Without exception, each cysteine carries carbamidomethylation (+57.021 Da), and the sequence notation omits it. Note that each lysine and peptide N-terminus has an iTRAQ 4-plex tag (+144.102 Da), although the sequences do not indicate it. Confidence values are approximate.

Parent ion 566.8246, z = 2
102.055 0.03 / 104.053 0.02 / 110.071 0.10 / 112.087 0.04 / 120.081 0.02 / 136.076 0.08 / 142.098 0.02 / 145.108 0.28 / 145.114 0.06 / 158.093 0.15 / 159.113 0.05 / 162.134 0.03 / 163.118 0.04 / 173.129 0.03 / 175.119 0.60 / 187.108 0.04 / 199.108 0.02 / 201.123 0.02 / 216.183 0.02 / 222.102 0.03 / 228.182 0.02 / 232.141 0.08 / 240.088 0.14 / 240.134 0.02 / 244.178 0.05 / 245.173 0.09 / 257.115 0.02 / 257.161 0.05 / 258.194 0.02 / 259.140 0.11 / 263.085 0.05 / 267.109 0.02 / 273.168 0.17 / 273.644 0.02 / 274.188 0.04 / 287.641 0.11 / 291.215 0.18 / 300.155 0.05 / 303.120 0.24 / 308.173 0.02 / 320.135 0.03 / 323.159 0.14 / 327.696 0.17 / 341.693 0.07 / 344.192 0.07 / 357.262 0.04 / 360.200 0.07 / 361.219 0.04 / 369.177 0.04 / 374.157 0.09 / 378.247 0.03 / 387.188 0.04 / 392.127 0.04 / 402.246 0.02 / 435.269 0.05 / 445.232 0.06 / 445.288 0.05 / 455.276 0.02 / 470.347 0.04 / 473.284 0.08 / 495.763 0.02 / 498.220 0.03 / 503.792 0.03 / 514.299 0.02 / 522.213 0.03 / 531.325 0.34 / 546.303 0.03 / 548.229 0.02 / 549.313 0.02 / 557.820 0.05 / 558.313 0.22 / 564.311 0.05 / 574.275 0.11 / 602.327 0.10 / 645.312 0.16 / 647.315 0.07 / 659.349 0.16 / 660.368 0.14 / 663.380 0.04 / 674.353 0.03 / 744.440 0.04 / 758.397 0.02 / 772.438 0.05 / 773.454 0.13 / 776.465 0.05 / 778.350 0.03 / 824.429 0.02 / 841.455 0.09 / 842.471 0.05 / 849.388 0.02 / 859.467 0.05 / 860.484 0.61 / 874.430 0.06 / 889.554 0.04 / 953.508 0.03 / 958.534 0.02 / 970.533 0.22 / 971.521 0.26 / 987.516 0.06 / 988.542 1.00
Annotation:
175.12: y1
274.19: y2
361.22: y3
531.33: y5
660.37: y6
773.45: y7
860.48: y8
273.17: b1
360.20: b2
473.28: b3
602.33: b4
659.35: b5
772.44: b6
859.47: b7
958.53: b8
158.09: y1-NH3
257.16: y2-NH3
344.19: y3-NH3
514.30: y5-NH3
842.47: y8-H2O
455.28: b3-H2O
841.46: b7-H2O
245.17: a1
445.29: a3
744.44: a6
557.82: precursor-H2O(2+)
558.31: precursor-NH3(2+)
300.16: int(LEG)
387.19: int(SLEG)
102.06: E immonium
112.09: R-NH3 immonium
145.11: whole tag
Ranking:
* QSLEGLSVR (0.99)
Modifications: only the fixed ones
Formula: C45[13C]3H85N14[15N]O16
Bonds covered: 8 of 8
Taxon: Mus musculus
Order not fixed by the main ion series: none

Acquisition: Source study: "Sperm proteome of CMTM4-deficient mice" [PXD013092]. The sample analysed here came from Mus musculus. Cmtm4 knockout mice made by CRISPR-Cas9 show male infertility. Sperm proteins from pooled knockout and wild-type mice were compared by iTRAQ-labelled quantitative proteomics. Digestion protease: trypsin. The instrument used was Q Exactive.